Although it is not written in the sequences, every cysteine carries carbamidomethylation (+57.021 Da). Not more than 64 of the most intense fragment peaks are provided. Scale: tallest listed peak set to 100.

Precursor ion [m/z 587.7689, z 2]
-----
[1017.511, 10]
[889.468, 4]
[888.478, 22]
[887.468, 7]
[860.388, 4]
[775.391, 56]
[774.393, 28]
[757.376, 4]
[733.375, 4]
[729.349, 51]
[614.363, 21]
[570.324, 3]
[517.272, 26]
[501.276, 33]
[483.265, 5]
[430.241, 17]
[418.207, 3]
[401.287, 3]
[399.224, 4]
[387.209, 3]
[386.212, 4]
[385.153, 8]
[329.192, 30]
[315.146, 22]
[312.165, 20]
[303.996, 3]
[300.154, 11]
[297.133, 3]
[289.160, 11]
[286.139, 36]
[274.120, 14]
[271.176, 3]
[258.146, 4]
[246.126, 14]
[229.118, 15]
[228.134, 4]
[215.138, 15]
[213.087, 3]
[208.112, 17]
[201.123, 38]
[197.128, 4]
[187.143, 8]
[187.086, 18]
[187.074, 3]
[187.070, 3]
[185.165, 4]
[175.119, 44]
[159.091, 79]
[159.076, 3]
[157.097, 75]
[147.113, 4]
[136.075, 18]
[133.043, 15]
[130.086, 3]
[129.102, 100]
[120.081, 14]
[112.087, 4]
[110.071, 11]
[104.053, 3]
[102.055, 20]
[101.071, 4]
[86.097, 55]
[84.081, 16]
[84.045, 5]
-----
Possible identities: {"GAWMPDVENR": "99%"}
Elemental formula: C50H75N15O16S; Observed mass: 1173.523 Da; Residues the ladder does not order: G1-W3, P5-D6
Explained peaks:
- imm(E-H2O), 84.045
- a2, 101.071
- imm(E), 102.055
- imm(M), 104.053
- imm(R-NH3), 112.087
- imm(W), 159.091
- y1, 175.119
- y2, 289.160
- b3-H2O, 297.133
- b3, 315.146
- y3, 418.207
- y4, 517.272
- y6, 729.349
- y7, 860.388
Probably co-isolated: GVEICIATPGR/2 at m/z 586.81, with b2 157.097, b3 286.139, y3 329.192, b4 399.224, y4 430.241, y5 501.276, y6 614.363, y7 774.393

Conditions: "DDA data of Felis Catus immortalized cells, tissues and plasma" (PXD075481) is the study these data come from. The specimen is from Felis catus. Recorded for this sample: material: brain tissue; health: healthy. The peptides come from proteins digested with trypsin. Instrument: Q Exactive HF; fragmentation: HCD.